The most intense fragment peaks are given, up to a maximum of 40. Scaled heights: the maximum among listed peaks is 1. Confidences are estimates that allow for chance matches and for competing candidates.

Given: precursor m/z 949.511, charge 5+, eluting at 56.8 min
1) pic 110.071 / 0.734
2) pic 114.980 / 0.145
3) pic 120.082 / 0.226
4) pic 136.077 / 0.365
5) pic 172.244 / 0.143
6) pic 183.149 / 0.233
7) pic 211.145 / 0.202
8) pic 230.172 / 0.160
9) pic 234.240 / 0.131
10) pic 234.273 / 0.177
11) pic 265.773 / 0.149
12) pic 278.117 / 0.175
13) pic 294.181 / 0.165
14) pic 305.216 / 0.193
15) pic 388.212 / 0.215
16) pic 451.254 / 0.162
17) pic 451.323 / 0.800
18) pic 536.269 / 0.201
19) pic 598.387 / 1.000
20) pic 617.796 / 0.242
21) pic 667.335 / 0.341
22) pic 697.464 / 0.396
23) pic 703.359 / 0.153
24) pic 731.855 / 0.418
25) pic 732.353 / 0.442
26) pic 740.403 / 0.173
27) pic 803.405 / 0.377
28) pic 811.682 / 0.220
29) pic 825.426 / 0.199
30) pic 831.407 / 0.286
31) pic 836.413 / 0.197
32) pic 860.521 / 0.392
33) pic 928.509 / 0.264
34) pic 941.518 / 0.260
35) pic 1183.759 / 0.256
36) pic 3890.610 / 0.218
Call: [TMTpro]-VM[Oxidation]DHPGNYVEPTIVTGLAHDAPIVHQETFAPILYVFK[TMTpro] - very likely
Share of listed intensity explained: 67% | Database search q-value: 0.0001 | Protein: Alpha-aminoadipic semialdehyde dehydrogenase (Aldh7a1, Q9DBF1) | Protein positions: 401-437 | Precursor neutral mass: 4742.519 Da | Stretches of unproven order: V1-H4, P5-N7, P11-A30, P31-L33
Ions assigned:
- y2, 598.387
- y1, 451.323
- immonium H, 110.071
- b10^2 13C, 732.353
- b10^2, 731.855
- y3, 697.464
- y4, 860.521
- b4, 803.405
- immonium Y, 136.077
- b9^2, 667.335
- y7, 1183.759
- b8^2, 617.796
- internal-PI-CO, 183.149
- immonium F, 120.082
- internal-PI, 211.145
- b7^2, 536.269
- tag ion, 305.216
- internal-NY, 278.117

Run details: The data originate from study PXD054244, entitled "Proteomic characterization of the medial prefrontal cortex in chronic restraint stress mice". Sample: Mus musculus. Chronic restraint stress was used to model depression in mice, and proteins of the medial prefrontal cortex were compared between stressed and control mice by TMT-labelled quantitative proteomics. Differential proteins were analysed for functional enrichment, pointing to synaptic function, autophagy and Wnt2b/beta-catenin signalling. Conditions of this sample: material: medial prefrontal cortex. The protease used was trypsin. Acquired on Orbitrap Fusion Lumos.